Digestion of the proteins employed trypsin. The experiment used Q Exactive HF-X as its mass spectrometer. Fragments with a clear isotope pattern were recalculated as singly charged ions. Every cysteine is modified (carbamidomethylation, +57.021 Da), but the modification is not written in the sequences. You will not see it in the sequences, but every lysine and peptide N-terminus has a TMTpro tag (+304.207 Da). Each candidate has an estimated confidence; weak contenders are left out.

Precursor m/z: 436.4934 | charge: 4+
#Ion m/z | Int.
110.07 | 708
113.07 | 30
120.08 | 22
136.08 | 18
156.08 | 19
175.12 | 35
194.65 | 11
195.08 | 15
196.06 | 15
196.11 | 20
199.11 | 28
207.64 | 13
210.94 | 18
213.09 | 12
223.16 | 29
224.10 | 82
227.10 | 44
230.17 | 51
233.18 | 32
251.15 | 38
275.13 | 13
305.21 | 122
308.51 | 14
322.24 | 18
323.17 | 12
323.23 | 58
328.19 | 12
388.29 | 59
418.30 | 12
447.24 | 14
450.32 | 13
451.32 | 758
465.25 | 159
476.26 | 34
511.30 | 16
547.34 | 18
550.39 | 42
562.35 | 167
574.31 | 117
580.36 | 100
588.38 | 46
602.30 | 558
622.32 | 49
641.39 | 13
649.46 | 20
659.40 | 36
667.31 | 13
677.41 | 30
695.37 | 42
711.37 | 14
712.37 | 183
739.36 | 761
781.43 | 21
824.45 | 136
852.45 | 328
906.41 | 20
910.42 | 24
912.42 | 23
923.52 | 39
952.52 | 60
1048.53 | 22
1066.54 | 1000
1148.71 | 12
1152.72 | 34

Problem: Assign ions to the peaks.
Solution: y1 = 451.32, y2 = 580.36, y3 = 677.41, b1 = 465.25, b2 = 602.30, b3 = 739.36, b4 = 852.45, b5^2 = 476.26, b6 = 1066.54, y2-18 = 562.35, y3-18 = 659.40, b6-18 = 1048.53, a2 = 574.31, a3 = 711.37, a4 = 824.45, int PE-28 = 199.11, int DP = 213.09, int HL-28 = 223.16, int PE = 227.10, int HL = 251.15, int HH = 275.13, int LVD = 328.19, Imm-H = 110.07, whole tag = 305.21

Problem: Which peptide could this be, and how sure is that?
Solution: CHHLVDPEK
Certainty: confident

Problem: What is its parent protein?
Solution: von Willebrand factor (LOC103056886, A0A9F2R1E8), residues 233 to 241.